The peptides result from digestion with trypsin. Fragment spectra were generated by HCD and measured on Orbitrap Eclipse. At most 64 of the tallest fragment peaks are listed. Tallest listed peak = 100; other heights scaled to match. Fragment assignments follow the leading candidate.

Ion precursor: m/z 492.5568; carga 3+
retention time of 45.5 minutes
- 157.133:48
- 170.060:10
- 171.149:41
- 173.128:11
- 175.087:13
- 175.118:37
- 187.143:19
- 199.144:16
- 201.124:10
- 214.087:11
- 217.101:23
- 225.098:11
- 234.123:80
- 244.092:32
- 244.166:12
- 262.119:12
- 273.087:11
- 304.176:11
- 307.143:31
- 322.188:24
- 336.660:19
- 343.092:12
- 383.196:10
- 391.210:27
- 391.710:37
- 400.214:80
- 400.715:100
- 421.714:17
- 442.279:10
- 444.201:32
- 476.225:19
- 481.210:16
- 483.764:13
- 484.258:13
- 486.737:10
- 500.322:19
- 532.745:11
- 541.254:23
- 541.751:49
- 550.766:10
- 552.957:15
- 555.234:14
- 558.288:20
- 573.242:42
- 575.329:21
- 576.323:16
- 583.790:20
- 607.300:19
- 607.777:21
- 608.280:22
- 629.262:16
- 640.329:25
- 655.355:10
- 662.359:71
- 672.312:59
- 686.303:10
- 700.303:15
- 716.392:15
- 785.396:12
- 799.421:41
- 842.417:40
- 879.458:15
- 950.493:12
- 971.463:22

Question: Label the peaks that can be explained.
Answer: 307.143: y2; 444.201: y3; 573.242: y4; 672.312: y5; 336.660: y5++; 785.396: y6; 842.417: y7; 421.714: y7++; 971.463: y8; 607.777: y10++; 262.119: b2; 555.234: y4-H2O; 541.254: y9-H2O++; 541.751: y9-NH3++; 234.123: a2; 608.280: y10++ iso1

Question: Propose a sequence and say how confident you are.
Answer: NFDQEGLVEHC[Carbamidomethyl]K [near certain]
Probable co-eluting peptide: AIHSWLTR, charge 2, m/z 492.27; its peaks: 175.118: y1; 322.188: b3; 575.329: y4; 662.359: y5; 799.421: y6